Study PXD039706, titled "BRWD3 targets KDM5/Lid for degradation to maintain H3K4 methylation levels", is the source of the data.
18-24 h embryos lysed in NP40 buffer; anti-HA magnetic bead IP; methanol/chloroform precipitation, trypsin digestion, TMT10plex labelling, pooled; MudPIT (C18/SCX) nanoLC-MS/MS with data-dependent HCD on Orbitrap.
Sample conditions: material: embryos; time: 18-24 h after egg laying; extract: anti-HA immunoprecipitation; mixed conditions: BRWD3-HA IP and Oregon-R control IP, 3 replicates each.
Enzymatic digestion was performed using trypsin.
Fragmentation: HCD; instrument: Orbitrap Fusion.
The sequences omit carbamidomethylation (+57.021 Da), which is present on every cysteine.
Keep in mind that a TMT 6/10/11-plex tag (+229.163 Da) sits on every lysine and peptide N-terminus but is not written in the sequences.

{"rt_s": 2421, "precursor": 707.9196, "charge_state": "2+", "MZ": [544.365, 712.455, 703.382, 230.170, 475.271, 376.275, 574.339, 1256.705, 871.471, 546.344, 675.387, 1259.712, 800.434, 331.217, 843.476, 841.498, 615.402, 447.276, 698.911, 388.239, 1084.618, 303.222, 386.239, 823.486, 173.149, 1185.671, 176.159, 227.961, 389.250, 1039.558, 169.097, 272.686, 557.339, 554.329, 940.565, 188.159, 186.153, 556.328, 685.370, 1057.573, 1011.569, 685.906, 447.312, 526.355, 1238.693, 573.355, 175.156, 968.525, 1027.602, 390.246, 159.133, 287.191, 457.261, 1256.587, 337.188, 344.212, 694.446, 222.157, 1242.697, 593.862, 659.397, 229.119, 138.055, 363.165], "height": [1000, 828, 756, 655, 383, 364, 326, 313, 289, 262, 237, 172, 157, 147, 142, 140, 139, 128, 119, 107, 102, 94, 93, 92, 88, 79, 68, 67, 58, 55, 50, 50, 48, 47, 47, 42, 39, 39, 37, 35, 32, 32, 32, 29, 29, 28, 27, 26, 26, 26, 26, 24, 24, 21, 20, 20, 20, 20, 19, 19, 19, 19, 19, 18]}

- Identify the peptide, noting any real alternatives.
  TGSVEPAPAK
Confidence: high
Runners-up: none found

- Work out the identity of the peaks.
  544.365: y3, 712.455: y5, 703.382: b5, 230.170: whole tag, 475.271: b3, 376.275: y1, 574.339: b4, 871.471: b7, 546.344: a4, 675.387: a5, 800.434: b6, 331.217: b1, 843.476: a7, 841.498: y6, 615.402: y4, 447.276: a3, 698.911: precursor-H2O++, 388.239: b2, 1084.618: y9, 303.222: a1, 823.486: y6-H2O, 1039.558: b9, 169.097: internal PA, 940.565: y7, 556.328: b4-H2O, 685.370: b5-H2O, 1011.569: a9, 447.312: y2, 526.355: y3-H2O, 968.525: b8, 1027.602: y8, 457.261: b3-H2O, 337.188: internal PAPA, 229.119: internal VE

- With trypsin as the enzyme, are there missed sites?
  Zero.

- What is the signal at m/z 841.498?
  m/z 841.498 is y6: the last 6 residues (EPAPAK), charge 1+.

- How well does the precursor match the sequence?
  The calculated value is m/z 707.9189, and the resulting error is +0.9 ppm.